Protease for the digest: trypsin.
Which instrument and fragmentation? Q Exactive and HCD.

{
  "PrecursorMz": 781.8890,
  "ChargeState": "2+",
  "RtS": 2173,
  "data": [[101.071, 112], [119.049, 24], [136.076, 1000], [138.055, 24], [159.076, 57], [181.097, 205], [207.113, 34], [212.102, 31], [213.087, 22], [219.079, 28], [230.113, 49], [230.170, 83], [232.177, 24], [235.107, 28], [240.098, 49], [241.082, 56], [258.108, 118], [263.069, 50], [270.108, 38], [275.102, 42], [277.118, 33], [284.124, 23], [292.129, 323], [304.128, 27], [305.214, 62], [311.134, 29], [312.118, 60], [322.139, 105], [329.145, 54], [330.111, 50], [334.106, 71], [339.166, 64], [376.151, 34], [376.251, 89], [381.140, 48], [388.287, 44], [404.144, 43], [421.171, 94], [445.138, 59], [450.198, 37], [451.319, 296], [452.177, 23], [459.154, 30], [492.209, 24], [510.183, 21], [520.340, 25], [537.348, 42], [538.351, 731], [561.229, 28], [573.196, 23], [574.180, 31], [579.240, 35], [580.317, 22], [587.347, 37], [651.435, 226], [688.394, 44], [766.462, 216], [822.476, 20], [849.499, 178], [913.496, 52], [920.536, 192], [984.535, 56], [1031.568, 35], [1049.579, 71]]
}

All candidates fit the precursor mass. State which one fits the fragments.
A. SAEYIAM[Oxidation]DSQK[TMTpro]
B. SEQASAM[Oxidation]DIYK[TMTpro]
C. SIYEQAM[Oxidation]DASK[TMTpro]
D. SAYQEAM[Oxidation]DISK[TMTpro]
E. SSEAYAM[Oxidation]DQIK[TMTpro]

D, sequence SAYQEAM[Oxidation]DISK[TMTpro]. The number of matched b and y ions is 2 for A, 1 for B, 2 for C, 10 for D and 1 for E.

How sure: very strong
Assigned peaks: 136.076 = imm(Y); 538.351 = y2; 292.129 = int YQ; 451.319 = y1; 651.435 = y3; 766.462 = y4; 920.536 = y6-CH4SO; 849.499 = y5-CH4SO; 258.108 = int QE; 101.071 = imm(Q); 322.139 = b3; 421.171 = int YQE; 334.106 = int AM[Oxidation]D; 1049.579 = y7-CH4SO; 305.214 = whole tag; 159.076 = b2; 984.535 = y6; 329.145 = int QEA; 913.496 = y5; 263.069 = int M[Oxidation]D; 230.113 = int QE-CO; 240.098 = int QE-H2O; 450.198 = b4; 579.240 = b5; 376.151 = int M[Oxidation]DI; 207.113 = int AY-CO; 311.134 = int QEA-H2O; 219.079 = int AM[Oxidation]; 235.107 = int AY; 561.229 = b5-H2O; 304.128 = b3-H2O; 520.340 = y2-H2O; 492.209 = int AYQE